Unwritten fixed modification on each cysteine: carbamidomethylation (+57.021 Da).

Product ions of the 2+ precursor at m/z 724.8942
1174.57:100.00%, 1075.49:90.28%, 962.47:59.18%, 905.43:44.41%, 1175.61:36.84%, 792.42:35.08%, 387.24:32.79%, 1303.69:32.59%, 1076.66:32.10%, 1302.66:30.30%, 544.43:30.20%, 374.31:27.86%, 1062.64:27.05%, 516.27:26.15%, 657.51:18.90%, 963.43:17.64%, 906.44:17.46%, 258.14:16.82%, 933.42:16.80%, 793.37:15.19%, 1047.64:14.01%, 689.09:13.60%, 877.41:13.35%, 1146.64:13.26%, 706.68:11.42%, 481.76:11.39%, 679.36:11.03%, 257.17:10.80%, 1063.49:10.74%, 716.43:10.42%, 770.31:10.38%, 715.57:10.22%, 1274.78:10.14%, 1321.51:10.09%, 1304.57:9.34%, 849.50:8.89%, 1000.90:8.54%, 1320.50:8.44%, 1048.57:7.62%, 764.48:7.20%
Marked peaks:
374.31	y3+
544.43	y5+
657.51	y6+
770.31	y7+
933.42	y8+
1062.64	y9+
387.24	b3+
516.27	b4+
679.36	b5+
792.42	b6+
905.43	b7+
962.47	b8+
481.76	b8++
1075.49	b9+
1174.57	b10+
1302.66	b11+
257.17	y2-H2O+
258.14	y2-NH3+
764.48	a6+
877.41	a7+
1047.64	a9+
1146.64	a10+
1274.78	a11+ or y11-H2O+
793.37	b6+ iso1
906.44	b7+ iso1
963.43	b8+ iso1
1063.49	y9+ iso1
1076.66	b9+ iso1
1175.61	b10+ iso1
Assignment: RDDEYILGIVQK
Certainty: 0.99
Mods: none
Calculated mass: 1447.7671 Da
Error: +4.7 ppm
Explained intensity: 86%
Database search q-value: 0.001
Neutral mass: 1447.774 Da

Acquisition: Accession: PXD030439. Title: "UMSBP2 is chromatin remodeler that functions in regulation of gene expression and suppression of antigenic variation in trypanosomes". The sample was prepared from Trypanosoma brucei. Recorded for this sample: material: cell lysate; treatment: affinity pull-down with TbUMSBP2 bait; extract: high-salt eluate, SDS-PAGE gel band, tryptic digest. For digestion, trypsin was used. For these measurements the instrument was LTQ Orbitrap and fragmentation was done by CID. Low-resolution MS/MS; allow 0.5 m/z on fragment masses.